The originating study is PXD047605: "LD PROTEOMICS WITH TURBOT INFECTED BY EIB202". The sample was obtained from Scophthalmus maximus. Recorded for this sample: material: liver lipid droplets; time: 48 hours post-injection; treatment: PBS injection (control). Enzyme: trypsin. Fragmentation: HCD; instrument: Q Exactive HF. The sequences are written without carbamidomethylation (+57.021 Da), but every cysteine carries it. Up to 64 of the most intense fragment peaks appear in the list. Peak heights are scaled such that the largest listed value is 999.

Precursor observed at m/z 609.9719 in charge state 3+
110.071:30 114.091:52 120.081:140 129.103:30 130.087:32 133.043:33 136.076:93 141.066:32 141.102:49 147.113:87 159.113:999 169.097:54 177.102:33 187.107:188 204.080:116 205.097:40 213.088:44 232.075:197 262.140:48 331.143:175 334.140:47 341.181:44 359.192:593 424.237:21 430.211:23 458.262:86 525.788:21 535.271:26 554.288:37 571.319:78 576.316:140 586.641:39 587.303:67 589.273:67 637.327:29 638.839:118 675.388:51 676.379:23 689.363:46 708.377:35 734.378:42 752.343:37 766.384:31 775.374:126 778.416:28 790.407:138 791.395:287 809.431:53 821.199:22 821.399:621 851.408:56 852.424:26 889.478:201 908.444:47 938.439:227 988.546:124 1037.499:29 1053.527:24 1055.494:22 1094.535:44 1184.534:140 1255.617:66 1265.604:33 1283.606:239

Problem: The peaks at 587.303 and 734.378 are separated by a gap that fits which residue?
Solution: Measured gap 147.075 versus residue mass 147.068: a match to phenylalanine (F).

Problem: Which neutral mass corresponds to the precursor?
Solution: That works out to 1826.894 Da: (m/z − 1.00728) × 3.

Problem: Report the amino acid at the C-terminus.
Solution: Lysine (K).

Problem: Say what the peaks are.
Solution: 147.11 = y1 +K; 262.14 = y2 +D; 359.19 = y3 +P; 458.26 = y4 +V; 587.30 = y5 +E; 734.38 = y6 +F; 791.40 = y7 +G; 1053.53 = y9 +YV; 1265.60 = y11 +PD; 821.40 = y14(2+) +GYR; 187.11 = b2 +SV; 775.37 = b7; 938.44 = b8 +Y; 1037.50 = b9 +V; 1094.54 = b10 +G; 129.10 = y1-18; 130.09 = y1-17; 341.18 = y3-18; 169.10 = b2-18; 159.11 = a2; 177.10 = int. GF-28; 205.10 = int. GF; 213.09 = int. PD; 334.14 = int. GFE; 120.08 = F immonium; 136.08 = Y immonium

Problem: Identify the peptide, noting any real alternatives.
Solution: SVGYRPDYVGFEVPDK
Posterior probability: 0.99
Looks chimeric with: CAVVDVPFGGAK [z=2] - 232.08 = b2; 331.14 = b3; 430.21 = b4; 576.32 = y6; 675.39 = y7; 790.41 = y8; 889.48 = y9; 988.55 = y10